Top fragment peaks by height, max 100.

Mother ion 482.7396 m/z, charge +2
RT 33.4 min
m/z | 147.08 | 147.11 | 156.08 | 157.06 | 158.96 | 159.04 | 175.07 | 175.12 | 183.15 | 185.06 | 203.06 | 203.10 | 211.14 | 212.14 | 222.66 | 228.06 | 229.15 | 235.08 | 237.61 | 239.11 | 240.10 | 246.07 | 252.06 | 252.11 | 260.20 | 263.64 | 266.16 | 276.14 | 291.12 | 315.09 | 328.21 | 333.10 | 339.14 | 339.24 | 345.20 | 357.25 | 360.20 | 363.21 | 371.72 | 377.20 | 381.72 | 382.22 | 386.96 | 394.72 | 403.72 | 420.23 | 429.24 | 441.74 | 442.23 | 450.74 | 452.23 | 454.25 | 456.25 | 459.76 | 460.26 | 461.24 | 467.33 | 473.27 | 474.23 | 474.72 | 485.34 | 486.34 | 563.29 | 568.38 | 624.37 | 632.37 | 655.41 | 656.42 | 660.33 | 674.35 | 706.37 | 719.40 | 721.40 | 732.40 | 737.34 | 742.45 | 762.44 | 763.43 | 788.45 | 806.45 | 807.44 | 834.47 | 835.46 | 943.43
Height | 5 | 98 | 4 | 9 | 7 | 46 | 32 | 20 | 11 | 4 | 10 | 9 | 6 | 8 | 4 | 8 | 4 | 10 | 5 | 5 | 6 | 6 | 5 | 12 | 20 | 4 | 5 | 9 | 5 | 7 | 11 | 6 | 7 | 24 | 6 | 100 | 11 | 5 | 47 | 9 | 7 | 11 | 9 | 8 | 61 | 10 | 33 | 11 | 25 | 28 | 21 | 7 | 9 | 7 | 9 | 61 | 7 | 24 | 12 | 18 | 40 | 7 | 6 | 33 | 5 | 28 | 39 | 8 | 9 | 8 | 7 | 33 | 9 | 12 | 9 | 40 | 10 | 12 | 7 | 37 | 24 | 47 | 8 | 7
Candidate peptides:
1. [Carbamyl]-DSSM[Oxidation]KPLK - 90%
Elemental formula: C39H69N11O15S
Monoisotopic mass: 963.4695 Da
Precursor error: -5.1 ppm
Intensity explained: 49%
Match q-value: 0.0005
Organism: Rattus norvegicus
Precursor neutral mass: 963.465 Da
Residues whose order the peaks leave open: none
Peak identities: [(147.11, "y(1)"), (260.20, "y(2)"), (357.25, "y(3)"), (485.34, "y(4)"), (632.37, "y(5)"), (719.40, "y(6)"), (360.20, "y(6)²⁺"), (806.45, "y(7)"), (403.72, "y(7)²⁺"), (159.04, "b(1)"), (246.07, "b(2)"), (333.10, "b(3)"), (339.24, "y(3)-H2O"), (467.33, "y(4)-H2O"), (568.38, "y(5)-CH4SO"), (655.41, "y(6)-CH4SO"), (328.21, "y(6)-CH4SO²⁺"), (371.72, "y(7)-CH4SO²⁺"), (394.72, "y(7)-H2O²⁺"), (228.06, "b(2)-H2O"), (315.09, "b(3)-H2O"), (450.74, "prec-CH4SO²⁺"), (474.23, "prec-NH3²⁺")]

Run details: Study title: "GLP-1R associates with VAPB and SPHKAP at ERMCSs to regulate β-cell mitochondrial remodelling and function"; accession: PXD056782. Sample organism: Rattus norvegicus. Experimental condition: material: beta cell line (insulinoma cells); extract: anti-FLAG co-immunoprecipitate, on-bead tryptic digest. Digestion enzyme: trypsin. MS/MS on Q Exactive, fragmentation by HCD.